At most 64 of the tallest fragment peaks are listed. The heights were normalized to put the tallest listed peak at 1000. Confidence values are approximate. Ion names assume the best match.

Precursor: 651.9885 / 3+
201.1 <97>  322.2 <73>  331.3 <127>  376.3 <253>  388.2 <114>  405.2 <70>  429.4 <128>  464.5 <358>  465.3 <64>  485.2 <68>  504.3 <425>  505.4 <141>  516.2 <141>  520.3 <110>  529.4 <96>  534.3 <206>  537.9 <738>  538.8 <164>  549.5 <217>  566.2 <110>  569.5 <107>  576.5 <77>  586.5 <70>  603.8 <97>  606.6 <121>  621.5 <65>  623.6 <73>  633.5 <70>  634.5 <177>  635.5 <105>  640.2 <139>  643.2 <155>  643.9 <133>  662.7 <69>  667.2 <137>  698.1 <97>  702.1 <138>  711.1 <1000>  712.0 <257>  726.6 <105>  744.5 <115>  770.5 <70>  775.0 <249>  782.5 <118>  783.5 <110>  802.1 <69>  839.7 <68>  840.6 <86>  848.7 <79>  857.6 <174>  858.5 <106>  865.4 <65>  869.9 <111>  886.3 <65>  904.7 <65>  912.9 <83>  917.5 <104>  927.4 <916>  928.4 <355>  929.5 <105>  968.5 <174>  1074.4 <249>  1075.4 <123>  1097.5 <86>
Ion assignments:
504.3	y4
667.2	y5
782.5	y6
968.5	y8
1097.5	y9
549.5	y9^2+
662.7	y11^2+
711.1	y12^2+
912.9	y15^2+
534.3	b4
744.5	b6
857.6	b7
388.2	b3-H2O
516.2	b4-H2O
505.4	y4 iso1
858.5	b7 iso1
Possible peptides: {"EYLQPLIEGEDYPPYK": "99%"}
Modifications: none; Chemical formula: C92H132N18O29; Monoisotopic mass: 1952.9408 Da; Precursor mass error: +1.5 ppm; Matched intensity: 31%; Bonds covered: 9 of 15

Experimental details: Species listed for the study: Bathymodiolus thermophilus and Bathymodiolus azoricus. Sample conditions: material: gill tissue. The digesting enzyme was trypsin. Fragment m/z values are accurate only to about 0.5.